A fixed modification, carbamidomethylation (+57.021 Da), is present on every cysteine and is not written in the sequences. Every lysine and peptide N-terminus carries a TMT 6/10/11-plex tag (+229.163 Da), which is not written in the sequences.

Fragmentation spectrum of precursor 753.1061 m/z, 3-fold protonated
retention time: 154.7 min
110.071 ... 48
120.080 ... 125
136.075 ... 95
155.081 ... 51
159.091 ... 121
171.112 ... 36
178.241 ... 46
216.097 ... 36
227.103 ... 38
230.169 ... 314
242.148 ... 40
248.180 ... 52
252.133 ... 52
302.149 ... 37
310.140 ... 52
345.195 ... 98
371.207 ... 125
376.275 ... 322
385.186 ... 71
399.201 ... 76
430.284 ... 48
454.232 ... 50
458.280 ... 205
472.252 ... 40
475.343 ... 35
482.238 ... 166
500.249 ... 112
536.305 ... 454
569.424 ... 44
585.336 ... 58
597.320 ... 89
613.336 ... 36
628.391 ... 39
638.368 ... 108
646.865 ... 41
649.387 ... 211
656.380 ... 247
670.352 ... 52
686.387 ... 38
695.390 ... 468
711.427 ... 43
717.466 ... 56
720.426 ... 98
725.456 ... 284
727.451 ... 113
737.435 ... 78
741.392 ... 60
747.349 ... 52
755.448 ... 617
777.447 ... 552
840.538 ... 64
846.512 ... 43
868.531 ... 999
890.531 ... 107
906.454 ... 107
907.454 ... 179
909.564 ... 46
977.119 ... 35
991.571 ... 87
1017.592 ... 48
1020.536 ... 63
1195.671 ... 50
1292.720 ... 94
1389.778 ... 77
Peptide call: DLPTVLPPGFTIGAICK (confident, 99%)
Formula: C99[13C]8H175N21[15N]2O27S
Calculated monoisotopic mass: 2256.2958 Da
Error: +0.3 ppm
Share of listed intensity explained: 73%
Cleavages seen: 14 of 16
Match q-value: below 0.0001
Source protein: Porphobilinogen deaminase (HMBS, D3W810)
Protein positions: 99-115
Protein's organism: Felis catus
Fragment annotation:
110.071 ... 48 <n/a>
120.080 ... 125 <imm F>
136.075 ... 95 <n/a>
155.081 ... 51 <internal PG>
159.091 ... 121 <n/a>
171.112 ... 36 <internal IG>
178.241 ... 46 <n/a>
216.097 ... 36 <n/a>
227.103 ... 38 <n/a>
230.169 ... 314 <whole tag>
242.148 ... 40 <internal IGA>
248.180 ... 52 <n/a>
252.133 ... 52 <internal PPG>
302.149 ... 37 <internal PGF>
310.140 ... 52 <n/a>
345.195 ... 98 <b1>
371.207 ... 125 <n/a>
376.275 ... 322 <y1>
385.186 ... 71 <n/a>
399.201 ... 76 <internal PPGF>
430.284 ... 48 <a2>
454.232 ... 50 <n/a>
458.280 ... 205 <b2>
472.252 ... 40 <n/a>
475.343 ... 35 <n/a>
482.238 ... 166 <n/a>
500.249 ... 112 <internal PPGFT>
536.305 ... 454 <y2>
569.424 ... 44 <n/a>
585.336 ... 58 <n/a>
597.320 ... 89 <n/a>
613.336 ... 36 <internal PPGFTI>
628.391 ... 39 <n/a>
638.368 ... 108 <b4-H2O>
646.865 ... 41 <y10 2+>
649.387 ... 211 <y3>
656.380 ... 247 <b4>
670.352 ... 52 <n/a>
686.387 ... 38 <y11-H2O 2+>
695.390 ... 468 <y11 2+>
711.427 ... 43 <n/a>
717.466 ... 56 <n/a>
720.426 ... 98 <y4>
725.456 ... 284 <n/a>
727.451 ... 113 <a5>
737.435 ... 78 <b5-H2O>
741.392 ... 60 <n/a>
747.349 ... 52 <n/a>
755.448 ... 617 <b5>
777.447 ... 552 <y5>
840.538 ... 64 <a6>
846.512 ... 43 <n/a>
868.531 ... 999 <b6>
890.531 ... 107 <y6>
906.454 ... 107 <n/a>
907.454 ... 179 <n/a>
909.564 ... 46 <n/a>
977.119 ... 35 <n/a>
991.571 ... 87 <y7>
1017.592 ... 48 <n/a>
1020.536 ... 63 <n/a>
1195.671 ... 50 <y9>
1292.720 ... 94 <y10>
1389.778 ... 77 <y11>

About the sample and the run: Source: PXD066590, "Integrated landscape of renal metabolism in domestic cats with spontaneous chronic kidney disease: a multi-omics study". The analysed material came from Felis catus. Experimental condition: material: kidney cortex. The protease here was trypsin. Instrument: Orbitrap Fusion Lumos.